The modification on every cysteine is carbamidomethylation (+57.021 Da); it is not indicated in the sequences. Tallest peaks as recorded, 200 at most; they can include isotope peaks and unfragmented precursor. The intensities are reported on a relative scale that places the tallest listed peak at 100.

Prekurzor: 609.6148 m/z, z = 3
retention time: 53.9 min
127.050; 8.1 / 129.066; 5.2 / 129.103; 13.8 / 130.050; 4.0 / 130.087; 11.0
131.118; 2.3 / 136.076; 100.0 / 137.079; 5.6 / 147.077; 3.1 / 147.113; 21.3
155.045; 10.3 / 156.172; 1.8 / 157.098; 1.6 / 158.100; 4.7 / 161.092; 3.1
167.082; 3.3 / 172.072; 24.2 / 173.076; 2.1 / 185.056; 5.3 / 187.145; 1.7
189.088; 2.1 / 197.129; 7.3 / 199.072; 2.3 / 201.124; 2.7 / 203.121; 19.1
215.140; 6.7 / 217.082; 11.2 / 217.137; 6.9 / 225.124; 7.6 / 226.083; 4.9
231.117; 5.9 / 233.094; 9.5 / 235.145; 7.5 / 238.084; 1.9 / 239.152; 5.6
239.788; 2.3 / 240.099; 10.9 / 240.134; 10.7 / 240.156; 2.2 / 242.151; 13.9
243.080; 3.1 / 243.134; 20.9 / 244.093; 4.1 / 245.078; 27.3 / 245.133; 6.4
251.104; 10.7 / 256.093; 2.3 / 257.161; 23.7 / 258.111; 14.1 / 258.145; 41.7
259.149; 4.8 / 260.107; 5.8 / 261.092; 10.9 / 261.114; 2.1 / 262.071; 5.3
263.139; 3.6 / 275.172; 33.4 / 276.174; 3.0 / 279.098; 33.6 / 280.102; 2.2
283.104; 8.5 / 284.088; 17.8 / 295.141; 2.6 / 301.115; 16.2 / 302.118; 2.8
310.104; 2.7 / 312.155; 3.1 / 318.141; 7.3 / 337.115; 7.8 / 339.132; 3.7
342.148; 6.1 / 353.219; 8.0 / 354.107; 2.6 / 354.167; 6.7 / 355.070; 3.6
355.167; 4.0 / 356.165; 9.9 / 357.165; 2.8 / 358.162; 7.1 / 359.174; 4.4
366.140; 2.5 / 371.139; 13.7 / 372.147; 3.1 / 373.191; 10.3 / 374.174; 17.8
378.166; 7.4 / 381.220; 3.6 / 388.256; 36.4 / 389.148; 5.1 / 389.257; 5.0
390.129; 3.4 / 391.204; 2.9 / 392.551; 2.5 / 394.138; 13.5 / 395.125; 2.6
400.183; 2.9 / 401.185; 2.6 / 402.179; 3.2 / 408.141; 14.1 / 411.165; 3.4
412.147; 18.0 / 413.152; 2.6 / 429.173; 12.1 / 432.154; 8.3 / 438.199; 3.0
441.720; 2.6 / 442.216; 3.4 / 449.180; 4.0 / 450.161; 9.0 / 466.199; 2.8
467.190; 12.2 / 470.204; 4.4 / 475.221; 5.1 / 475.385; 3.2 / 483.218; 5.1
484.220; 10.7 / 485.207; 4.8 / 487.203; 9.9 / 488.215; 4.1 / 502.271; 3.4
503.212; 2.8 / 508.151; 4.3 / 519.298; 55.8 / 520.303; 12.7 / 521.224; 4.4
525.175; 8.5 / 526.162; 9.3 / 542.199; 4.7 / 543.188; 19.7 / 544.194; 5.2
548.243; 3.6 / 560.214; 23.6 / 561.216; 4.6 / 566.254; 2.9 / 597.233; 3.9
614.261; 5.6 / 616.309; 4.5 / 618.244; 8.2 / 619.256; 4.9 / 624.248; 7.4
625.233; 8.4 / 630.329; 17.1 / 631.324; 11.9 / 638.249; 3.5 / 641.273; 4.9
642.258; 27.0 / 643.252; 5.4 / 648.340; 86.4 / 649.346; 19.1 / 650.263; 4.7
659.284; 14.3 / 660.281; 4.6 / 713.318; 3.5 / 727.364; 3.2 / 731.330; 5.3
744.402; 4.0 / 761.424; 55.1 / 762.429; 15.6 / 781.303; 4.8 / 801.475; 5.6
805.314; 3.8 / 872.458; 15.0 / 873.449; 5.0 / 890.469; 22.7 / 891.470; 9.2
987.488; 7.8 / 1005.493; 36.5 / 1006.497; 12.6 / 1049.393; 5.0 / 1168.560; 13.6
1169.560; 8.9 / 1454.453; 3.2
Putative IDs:
1) GNEQMVYDELEMLQK (0.99)
Elemental formula: C77H123N19O28S2; Monoisotopic mass: 1825.8226 Da; Error: -0.0 ppm; Source protein: calcium/calmodulin-dependent protein kinase (FUG_LOCUS477335, A0A4E9EI19); Residues: 59-73
Ions assigned: y1 at 147.113 | y2 at 275.172 | y3 at 388.256 | y4 at 519.298 | y5 at 648.340 | y6 at 761.424 | y6²⁺ at 381.220 | y7 at 890.469 | y8 at 1005.493 | y9 at 1168.560 | b2 at 172.072 | b3 at 301.115 | b4 at 429.173 | b5 at 560.214 | b6 at 659.284 | y1-H2O at 129.103 | y1-NH3 at 130.087 | y2-H2O at 257.161 | y2-NH3 at 258.145 | y4-NH3 at 502.271 | y5-H2O at 630.329 | y6-NH3 at 744.402 | y7-H2O at 872.458 | y7-NH3 at 873.449 | y8-H2O at 987.488 | b2-NH3 at 155.045 | b3-H2O at 283.104 | b3-NH3 at 284.088 | b4-H2O at 411.165 | b4-NH3 at 412.147 | b5-H2O at 542.199 | b5-NH3 at 543.188 | b6-H2O at 641.273 | b6-NH3 at 642.258 | b7-NH3 at 805.314 | b9-NH3 at 1049.393 | int MV-CO at 203.121 | int EL-CO at 215.140 | int DE-CO at 217.082 | int ML-CO at 217.137 | int EL-H2O at 225.124 | int NE-H2O at 226.083 | int MV at 231.117 | int VY-CO at 235.145 | int EQ-H2O at 240.099 | int LQ at 242.151 | int EM-H2O at 243.080 | int EL at 243.134 | int NE at 244.093 | int DE at 245.078 | int ML at 245.133 | int YD-CO at 251.104 | int EQ at 258.111 | int QM at 260.107 | int EM at 261.092 | int VY at 263.139 | int YD at 279.098 | int LEM-H2O at 356.165 | int DEL at 358.162 | int QMV at 359.174 | int EQM-H2O at 371.139 | int MLQ at 373.191 | int LEM at 374.174 | int VYD at 378.166 | int EQM at 389.148 | int YDE-H2O at 390.129 | int YDE at 408.141 | int DELE at 487.203 | int YDEL at 521.224 | imm(Y) at 136.076 | imm(Y) iso1 at 137.079 | b2 iso1 at 173.076 | y2-NH3 iso1 at 259.149 | y2 iso1 at 276.174 | int YD iso1 at 280.102 | b3 iso1 at 302.118 | int LEM-H2O iso1 at 357.165 | y3 iso1 at 389.257 | b4-NH3 iso1 at 413.152 | y4 iso1 at 520.303 | b5-NH3 iso1 at 544.194 | b5 iso1 at 561.216 | y5 iso1 at 649.346 | y6 iso1 at 762.429 | y7 iso1 at 891.470 | y8 iso1 at 1006.497 | y9 iso1 at 1169.560

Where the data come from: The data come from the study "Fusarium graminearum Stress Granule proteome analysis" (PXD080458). The sample derives from Fusarium graminearum. Sample details: extract: stress granule-enriched fraction. Proteins were subjected to digestion with trypsin. Instrument = Q Exactive.